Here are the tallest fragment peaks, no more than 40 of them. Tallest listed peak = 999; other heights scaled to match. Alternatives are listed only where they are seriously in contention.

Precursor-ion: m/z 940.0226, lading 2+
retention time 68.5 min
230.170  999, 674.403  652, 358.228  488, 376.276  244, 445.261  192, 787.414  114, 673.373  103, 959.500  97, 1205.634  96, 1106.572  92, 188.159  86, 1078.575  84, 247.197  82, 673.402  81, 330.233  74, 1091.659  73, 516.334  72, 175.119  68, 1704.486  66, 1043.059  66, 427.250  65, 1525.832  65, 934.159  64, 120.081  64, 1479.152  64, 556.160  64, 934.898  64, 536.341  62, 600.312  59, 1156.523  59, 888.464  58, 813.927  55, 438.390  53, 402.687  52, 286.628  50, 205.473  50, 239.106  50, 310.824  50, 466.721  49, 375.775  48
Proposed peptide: [+229.1629]-QSVEGGTAFVPSNK[+229.1629]
Match probability: 99%
Mods: a TMT 6/10/11-plex tag on the N-terminus and a TMT 6/10/11-plex tag on K14
Monoisotopic mass: 1878.0253 Da
Share of listed intensity explained: 70%
Bond coverage: 9 of 13
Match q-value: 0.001
Observed mass: 1878.031 Da
Residues whose order the peaks leave open: V3-E4, P11-N13
Identified fragments:
230.170  999 [cleaved tag], 674.403  652 [y4], 358.228  488 [b1], 376.276  244 [y1], 445.261  192 [b2], 787.414  114 [b6], 673.373  103 [b4], 959.500  97 [b8], 1205.634  96 [b10], 1106.572  92 [b9], 188.159  86 [?], 1078.575  84 [a9], 247.197  82 [?], 673.402  81 [?], 330.233  74 [a1], 1091.659  73 [?], 516.334  72 [a3], 175.119  68 [?], 1704.486  66 [?], 1043.059  66 [?], 427.250  65 [b2-18], 1525.832  65 [?], 934.159  64 [?], 120.081  64 [imm. F], 1479.152  64 [?], 556.160  64 [?], 934.898  64 [?], 536.341  62 [?], 600.312  59 [?], 1156.523  59 [?], 888.464  58 [b7], 813.927  55 [?], 438.390  53 [?], 402.687  52 [?], 286.628  50 [?], 205.473  50 [?], 239.106  50 [?], 310.824  50 [?], 466.721  49 [?], 375.775  48 [?]

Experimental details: Proteolysis: trypsin. The measurements used Q Exactive as the mass spectrometer and HCD for fragmentation.